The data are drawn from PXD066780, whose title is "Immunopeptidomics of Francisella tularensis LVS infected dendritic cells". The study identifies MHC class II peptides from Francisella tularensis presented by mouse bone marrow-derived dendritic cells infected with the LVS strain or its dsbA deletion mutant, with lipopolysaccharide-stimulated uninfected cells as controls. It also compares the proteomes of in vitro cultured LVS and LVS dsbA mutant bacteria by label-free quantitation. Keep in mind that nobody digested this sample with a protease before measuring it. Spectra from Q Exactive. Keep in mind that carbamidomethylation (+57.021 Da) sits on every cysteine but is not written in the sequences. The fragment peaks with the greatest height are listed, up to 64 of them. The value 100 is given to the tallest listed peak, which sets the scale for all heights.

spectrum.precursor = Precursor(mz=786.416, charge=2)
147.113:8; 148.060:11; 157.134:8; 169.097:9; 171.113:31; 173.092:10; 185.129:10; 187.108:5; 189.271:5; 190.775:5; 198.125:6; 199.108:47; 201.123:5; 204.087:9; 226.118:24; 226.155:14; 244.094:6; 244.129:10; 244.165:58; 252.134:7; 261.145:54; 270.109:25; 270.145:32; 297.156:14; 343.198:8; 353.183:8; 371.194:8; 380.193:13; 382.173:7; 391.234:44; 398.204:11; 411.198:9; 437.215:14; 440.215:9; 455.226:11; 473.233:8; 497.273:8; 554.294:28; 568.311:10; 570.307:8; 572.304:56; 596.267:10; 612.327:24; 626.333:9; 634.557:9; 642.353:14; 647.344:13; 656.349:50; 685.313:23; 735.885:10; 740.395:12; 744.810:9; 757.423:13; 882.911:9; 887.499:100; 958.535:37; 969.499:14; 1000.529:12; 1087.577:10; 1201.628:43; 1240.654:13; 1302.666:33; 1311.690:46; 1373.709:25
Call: GADKTVKGPDGLTALE, near certain, 99%
Theoretical neutral mass: 1570.8203 Da
Bond coverage: 9 of 15
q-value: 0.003
Peak identities:
572.304  b(6)
261.145  y(2)
656.349  b(14) 2+
1311.690  b(14)
554.294  b(6)-H2O
270.109  int(GPD)
969.499  b(10)
647.344  b(14)-H2O 2+
757.423  b(8)
1240.654  b(13)
740.395  b(8)-NH3
1000.529  y(10)
398.204  int(KGPD)
148.060  y(1)
455.226  b(5)-H2O
570.307  b(12) 2+
473.233  b(5)
343.198  int(GLTA)
244.094  b(3)